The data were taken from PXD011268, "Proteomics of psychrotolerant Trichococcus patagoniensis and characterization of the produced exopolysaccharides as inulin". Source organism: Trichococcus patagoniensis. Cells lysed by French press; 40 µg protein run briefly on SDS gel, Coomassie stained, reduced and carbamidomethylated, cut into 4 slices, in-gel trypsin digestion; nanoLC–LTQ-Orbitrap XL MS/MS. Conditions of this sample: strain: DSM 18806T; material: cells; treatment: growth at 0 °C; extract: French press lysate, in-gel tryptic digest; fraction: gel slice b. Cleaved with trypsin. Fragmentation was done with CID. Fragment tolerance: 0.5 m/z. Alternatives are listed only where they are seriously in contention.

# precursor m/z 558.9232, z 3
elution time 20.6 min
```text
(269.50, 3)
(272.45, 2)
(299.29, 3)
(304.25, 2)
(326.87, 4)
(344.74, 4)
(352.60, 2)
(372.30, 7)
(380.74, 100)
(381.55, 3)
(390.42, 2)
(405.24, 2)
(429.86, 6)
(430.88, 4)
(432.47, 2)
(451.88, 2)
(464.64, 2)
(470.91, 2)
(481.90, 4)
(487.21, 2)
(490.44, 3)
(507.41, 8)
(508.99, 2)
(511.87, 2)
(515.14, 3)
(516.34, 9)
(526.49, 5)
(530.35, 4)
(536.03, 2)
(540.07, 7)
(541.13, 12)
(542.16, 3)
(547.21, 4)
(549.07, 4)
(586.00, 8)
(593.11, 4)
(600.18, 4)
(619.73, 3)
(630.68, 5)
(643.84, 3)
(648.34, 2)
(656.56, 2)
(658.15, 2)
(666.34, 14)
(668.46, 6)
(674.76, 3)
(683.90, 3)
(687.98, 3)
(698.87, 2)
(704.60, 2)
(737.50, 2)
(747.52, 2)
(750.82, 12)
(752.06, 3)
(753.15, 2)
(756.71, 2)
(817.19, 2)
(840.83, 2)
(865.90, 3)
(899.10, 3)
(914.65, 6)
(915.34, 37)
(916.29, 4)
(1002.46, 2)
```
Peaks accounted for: {"304.25": "y2+", "380.74": "y5++", "507.41": "y7-H2O++", "516.34": "y7++", "750.82": "b11++", "915.34": "b7+", "916.29": "b7+ isotope"}
Top candidate: YYAMDRDNRWER - 99%
Mods: none
Chemical formula: C72H103N23O22S
Precursor error: +6.5 ppm
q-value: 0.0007
Protein: 2,3-bisphosphoglycerate-independent phosphoglycerate mutase (gpmI, A0A2T5IN72)
Location: 186-197
Organism: Trichococcus patagoniensis
Measured neutral mass: 1673.748 Da